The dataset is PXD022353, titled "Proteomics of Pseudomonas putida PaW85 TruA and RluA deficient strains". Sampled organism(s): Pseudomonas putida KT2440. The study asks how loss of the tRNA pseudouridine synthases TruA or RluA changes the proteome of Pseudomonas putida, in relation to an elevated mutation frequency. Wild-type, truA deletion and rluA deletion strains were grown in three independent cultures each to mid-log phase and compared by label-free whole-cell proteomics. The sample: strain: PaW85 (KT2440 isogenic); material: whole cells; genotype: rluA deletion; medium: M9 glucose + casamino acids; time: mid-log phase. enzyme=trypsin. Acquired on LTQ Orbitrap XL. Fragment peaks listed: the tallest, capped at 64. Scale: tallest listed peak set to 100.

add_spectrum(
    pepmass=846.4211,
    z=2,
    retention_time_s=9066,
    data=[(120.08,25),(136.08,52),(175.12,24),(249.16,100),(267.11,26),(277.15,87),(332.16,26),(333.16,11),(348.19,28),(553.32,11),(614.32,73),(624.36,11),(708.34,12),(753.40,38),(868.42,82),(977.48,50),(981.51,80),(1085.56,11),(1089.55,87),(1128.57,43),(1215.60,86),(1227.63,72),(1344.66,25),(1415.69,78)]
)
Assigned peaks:
- 175.12: y1 +R
- 553.32: y4 +HLQ
- 624.36: y5 +A
- 753.40: y6 +E
- 868.42: y7 +D
- 981.51: y8 +I
- 1128.57: y9 +F
- 1215.60: y10 +S
- 1344.66: y11 +E
- 1415.69: y12 +A
- 708.34: y12²⁺
- 277.15: b2 +IY
- 348.19: b3 +A
- 249.16: a2
- 120.08: imm F
- 136.08: imm Y
Candidate sequences:
- IYAESFIDEAHLQR	99%
Mods: none; Molecular formula: C76H114N20O24; Monoisotopic mass: 1690.8315 Da; Precursor mass error: -2.3 ppm; Taxon: Pseudomonas putida; Order not fixed by the main ion series: I1-Y2, H11-Q13